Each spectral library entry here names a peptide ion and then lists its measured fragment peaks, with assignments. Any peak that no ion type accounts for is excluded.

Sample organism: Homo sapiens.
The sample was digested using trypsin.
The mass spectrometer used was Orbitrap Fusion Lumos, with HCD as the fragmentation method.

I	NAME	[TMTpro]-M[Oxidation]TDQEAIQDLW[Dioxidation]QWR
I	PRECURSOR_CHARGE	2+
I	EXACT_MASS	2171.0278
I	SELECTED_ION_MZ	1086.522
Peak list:
175.119 37 <y1>
305.214 16 <whole tag>
344.172 9 <y2-NH3>
361.198 11 <y2>
452.250 16 <b1>
489.257 10 <y3>
489.300 10 <b2-CH4SO>
604.327 49 <b3-CH4SO>
668.325 19 <b3>
690.299 89 <y4-NH3>
707.326 8 <y4>
732.385 13 <b4-CH4SO>
796.383 6 <b4>
820.410 100 <y5>
861.428 25 <b5-CH4SO>
925.426 15 <b5>
932.465 28 <b6-CH4SO>
935.437 12 <y6>
936.439 13 <y6 13C>
996.463 16 <b6>
1045.546 24 <b7-CH4SO>
1054.521 99 <p-CH4SO^2>
1063.494 22 <y7>
1078.016 11 <p-NH3^2>
1109.545 12 <b7>
1173.606 7 <b8-CH4SO>
1174.611 7 <b8-CH4SO 13C>
1176.577 11 <y8>
1247.615 33 <y9>
1248.618 44 <y9 13C>
1288.633 25 <b9-CH4SO>
1289.636 28 <b9-CH4SO 13C>
1352.632 9 <b9>
1353.634 10 <b9 13C>
1376.657 12 <y10>
1401.718 7 <b10-CH4SO>
1402.719 7 <b10-CH4SO 13C>
1487.696 21 <y11-NH3>
1488.693 24 <y11-NH3 13C>
1504.717 48 <y11>
1619.745 25 <y12>
1720.790 17 <y13>
1980.905 8 <b13-NH3>
ID confidence: 0.90

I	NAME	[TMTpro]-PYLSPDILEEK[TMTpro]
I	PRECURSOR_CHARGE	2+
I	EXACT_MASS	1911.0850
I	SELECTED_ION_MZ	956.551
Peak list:
305.214 30 <whole tag>
451.320 49 <y1>
537.337 20 <a2>
565.331 58 <b2>
580.363 28 <y2>
650.420 23 <a3>
678.415 66 <b3>
709.407 27 <y3>
747.437 10 <b4-H2O>
765.447 74 <b4>
822.489 27 <y4>
935.574 37 <y5>
948.041 9 <p-NH3^2>
959.519 12 <b6-H2O>
977.526 39 <b6>
1090.611 27 <b7>
1147.653 100 <y7>
1203.695 20 <b8>
1234.684 75 <y8>
1332.743 18 <b9>
1347.763 15 <y9>
1461.792 15 <b10>
ID confidence: 0.99